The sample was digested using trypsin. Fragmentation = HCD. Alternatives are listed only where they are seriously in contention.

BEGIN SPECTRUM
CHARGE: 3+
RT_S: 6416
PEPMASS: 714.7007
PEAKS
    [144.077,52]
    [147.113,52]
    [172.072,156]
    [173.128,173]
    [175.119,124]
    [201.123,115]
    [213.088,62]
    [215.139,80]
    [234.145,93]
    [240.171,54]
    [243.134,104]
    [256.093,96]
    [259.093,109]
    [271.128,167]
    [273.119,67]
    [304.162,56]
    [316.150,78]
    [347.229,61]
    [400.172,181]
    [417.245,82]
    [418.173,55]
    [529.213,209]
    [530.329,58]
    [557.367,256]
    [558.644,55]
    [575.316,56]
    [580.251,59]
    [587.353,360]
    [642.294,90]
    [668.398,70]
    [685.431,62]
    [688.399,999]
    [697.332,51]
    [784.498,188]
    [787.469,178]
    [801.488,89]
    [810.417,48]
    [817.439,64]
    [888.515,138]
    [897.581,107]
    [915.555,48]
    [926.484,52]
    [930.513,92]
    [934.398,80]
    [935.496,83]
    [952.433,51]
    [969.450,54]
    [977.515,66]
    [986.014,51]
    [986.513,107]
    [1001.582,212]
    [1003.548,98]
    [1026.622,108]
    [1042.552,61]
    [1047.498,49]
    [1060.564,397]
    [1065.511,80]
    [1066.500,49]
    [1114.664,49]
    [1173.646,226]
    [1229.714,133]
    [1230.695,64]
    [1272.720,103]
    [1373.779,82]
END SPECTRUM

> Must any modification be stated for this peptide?
Yes (carbamylation on the N-terminus).

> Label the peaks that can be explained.
y6 at 688.40 | y10 at 1060.56 | y5 at 587.35 | y11 at 1173.65 | y7 at 787.47 | internal TV-CO at 173.13 | b1 at 172.07 | y8 at 888.52 | y1 at 175.12 | internal TV at 201.12 | y9-NH3 at 986.51 | internal LE at 243.13 | y12 at 1272.72 | y9 at 1003.55 | b2-NH3 at 256.09 | y17++ at 935.50 | y3 at 417.25 | y13 at 1373.78 | internal LE-CO at 215.14 | b9-NH3 at 1065.51 | internal DTV at 316.15 | b2 at 273.12 | internal PD at 213.09 | y10-H2O at 1042.55 | y4 at 530.33 | y2 at 304.16 | b8 at 969.45 | y17-H2O++ at 926.48 | a1 at 144.08 | internal PDFHTV at 697.33 | y18++ at 986.01

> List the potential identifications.
(carb)-QTPDFHTVIGDTVTGLLER (firm, 99%)